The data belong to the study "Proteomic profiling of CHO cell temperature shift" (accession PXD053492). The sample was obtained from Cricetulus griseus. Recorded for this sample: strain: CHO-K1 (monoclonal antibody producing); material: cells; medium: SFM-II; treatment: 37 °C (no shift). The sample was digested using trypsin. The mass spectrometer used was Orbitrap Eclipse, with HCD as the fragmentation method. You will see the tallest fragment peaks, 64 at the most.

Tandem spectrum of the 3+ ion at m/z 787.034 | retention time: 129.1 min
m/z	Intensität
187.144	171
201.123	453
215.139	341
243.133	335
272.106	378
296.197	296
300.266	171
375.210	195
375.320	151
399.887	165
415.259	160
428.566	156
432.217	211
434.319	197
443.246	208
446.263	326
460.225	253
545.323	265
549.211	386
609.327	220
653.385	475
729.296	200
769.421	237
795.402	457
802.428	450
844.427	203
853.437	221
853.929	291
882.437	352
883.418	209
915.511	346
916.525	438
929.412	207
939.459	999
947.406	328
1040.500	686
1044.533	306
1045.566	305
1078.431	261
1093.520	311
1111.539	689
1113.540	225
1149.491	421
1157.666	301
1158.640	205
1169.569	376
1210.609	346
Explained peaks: 609.327 [y5], 795.402 [y6 +W], 882.437 [y7 +S], 939.459 [y8 +G], 1040.500 [y9 +T], 1111.539 [y10 +A], 1210.609 [y11 +V], 460.225 [b5], 947.406 [b10], 1149.491 [b12 +MA], 1093.520 [y10-H2O], 272.106 [b3-H2O], 929.412 [b10-H2O]
What it could be:
1. VSCLGVTDDGMAVATGSWDSFLK [fairly confident, 90%]
Mods: none | Calculated mass: 2358.0872 Da